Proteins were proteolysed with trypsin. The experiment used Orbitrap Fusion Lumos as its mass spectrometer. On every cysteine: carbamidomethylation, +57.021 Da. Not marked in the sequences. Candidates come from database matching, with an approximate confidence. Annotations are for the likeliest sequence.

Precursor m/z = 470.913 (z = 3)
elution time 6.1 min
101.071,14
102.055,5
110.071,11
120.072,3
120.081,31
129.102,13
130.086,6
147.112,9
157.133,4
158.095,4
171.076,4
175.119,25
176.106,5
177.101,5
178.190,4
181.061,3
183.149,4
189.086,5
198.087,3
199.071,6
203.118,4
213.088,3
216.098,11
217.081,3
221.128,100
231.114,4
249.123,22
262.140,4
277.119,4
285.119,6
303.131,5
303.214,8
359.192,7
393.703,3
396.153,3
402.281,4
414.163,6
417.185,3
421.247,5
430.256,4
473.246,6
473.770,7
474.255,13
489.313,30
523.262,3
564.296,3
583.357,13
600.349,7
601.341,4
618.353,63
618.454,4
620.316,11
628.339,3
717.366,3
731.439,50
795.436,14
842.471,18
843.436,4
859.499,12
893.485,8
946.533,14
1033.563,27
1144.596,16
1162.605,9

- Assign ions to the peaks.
  y1 at 175.119, y2 at 303.214, y3 at 402.281, y4 at 489.313, y5 at 618.353, y6 at 731.439, y7 at 859.499, y7^2+ at 430.256, y8 at 946.533, y8^2+ at 473.770, y9 at 1033.563, y10 at 1162.605, b2 at 249.123, y1-17 at 158.095, y5-18 at 600.349, y7-17 at 842.471, y7-18^2+ at 421.247, y10-18 at 1144.596, b2-18 at 231.114, a2 at 221.128, internal ES-28 at 189.086, internal SQ-18 at 198.087, internal ES-18 at 199.071, internal SQ at 216.098, internal ES at 217.081, internal FE at 277.119, internal SSQ-18 at 285.119, internal SSQ at 303.131, Imm-Q at 101.071, Imm-E at 102.055, Imm-F at 120.081

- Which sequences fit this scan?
  TFESSQIESVKR
Reliability: near certain, 99%

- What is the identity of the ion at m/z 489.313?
  Peak at m/z 489.313, assigned y4: the last 4 residues (SVKR), charge 1+.

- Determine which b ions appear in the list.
  b2.

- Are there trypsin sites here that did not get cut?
  1 in total, after K11.

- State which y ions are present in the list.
  y1, y2, y3, y4, y5, y6, y7, y8, y9 and y10.